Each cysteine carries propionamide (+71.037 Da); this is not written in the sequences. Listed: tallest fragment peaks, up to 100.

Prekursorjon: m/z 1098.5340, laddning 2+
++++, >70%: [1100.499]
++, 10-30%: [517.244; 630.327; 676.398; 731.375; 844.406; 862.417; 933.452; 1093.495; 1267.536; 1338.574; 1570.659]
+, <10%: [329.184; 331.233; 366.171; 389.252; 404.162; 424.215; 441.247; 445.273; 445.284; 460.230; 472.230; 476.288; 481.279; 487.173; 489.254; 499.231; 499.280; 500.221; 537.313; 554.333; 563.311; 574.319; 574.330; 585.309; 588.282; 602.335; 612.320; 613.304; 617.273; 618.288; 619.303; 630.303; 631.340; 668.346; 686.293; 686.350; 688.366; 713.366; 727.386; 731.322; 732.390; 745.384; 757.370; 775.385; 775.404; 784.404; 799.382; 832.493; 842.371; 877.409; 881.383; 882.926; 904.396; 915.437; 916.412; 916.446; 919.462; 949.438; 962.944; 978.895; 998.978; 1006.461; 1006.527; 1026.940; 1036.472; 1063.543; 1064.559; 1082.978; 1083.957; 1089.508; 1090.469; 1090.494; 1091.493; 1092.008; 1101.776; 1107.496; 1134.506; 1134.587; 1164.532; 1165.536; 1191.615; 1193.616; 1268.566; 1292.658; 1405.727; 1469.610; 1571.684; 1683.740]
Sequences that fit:
1) SLQNCCLTGAGCGVLSSTLR (90%)
Mods: only the fixed ones
Intensity explained: 14%
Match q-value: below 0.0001
Source protein: Ribonuclease inhibitor (RNH1, P13489)
Protein positions: 91-110
Measured neutral mass: 2195.053 Da
Order not fixed by the main ion series: S1-Q3, G13-V14, T18-R20
Explained peaks: {"b3": 329.184, "y3": 389.252, "y4": 476.288, "y5": 563.311, "b5": 617.273, "y6": 676.398, "y8": 832.493, "y16(2+)": 877.409, "b7": 904.396, "y9": 1006.527, "y10": 1063.543, "parent-H2O(2+)": 1089.508, "y11": 1134.587, "y12": 1191.615, "y13": 1292.658, "y14": 1405.727}

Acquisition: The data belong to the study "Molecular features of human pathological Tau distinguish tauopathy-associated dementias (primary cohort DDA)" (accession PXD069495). The biological source of the sample is Homo sapiens. Recorded for this sample: material: cerebral cortex; clinical group: chronic traumatic encephalopathy; extract: sarkosyl-insoluble fraction. Proteins were subjected to digestion with trypsin. Acquisition instrument: timsTOF Pro.